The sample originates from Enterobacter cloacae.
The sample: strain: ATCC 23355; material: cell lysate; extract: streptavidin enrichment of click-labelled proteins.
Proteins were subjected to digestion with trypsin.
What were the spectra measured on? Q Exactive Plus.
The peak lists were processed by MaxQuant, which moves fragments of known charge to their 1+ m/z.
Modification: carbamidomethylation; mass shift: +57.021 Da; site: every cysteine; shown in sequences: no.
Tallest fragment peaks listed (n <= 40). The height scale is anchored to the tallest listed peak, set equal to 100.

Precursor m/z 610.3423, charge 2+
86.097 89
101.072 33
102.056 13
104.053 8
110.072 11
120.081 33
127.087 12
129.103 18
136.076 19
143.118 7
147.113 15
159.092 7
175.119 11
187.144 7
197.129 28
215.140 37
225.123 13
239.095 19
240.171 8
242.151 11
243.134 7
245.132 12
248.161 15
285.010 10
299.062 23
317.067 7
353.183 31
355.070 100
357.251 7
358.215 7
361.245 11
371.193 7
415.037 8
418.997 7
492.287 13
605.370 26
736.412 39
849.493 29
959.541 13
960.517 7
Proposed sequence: ELQIMLMITK
Certainty: firm
PTMs: none
Elemental formula: C54H98N12O15S2
Monoisotopic mass: 1218.6716 Da
Bonds covered: 8 of 9
Observed mass: 1218.670 Da
Order taken from the database: E1-L2
Peak assignments:
86.097 89 imm L/I
101.072 33 imm Q
102.056 13 a1
104.053 8 imm M
110.072 11 ?
120.081 33 ?
127.087 12 ?
129.103 18 y1-H2O
136.076 19 ?
143.118 7 ?
147.113 15 y1
159.092 7 ?
175.119 11 ?
187.144 7 ?
197.129 28 ?
215.140 37 a2
225.123 13 b2-H2O
239.095 19 ?
240.171 8 ?
242.151 11 internal LQ
243.134 7 b2
245.132 12 internal IM
248.161 15 y2
285.010 10 ?
299.062 23 ?
317.067 7 ?
353.183 31 b3-H2O
355.070 100 ?
357.251 7 ?
358.215 7 internal IML
361.245 11 y3
371.193 7 b3
415.037 8 ?
418.997 7 ?
492.287 13 y4
605.370 26 y5
736.412 39 y6
849.493 29 y7
959.541 13 y8-H2O
960.517 7 ?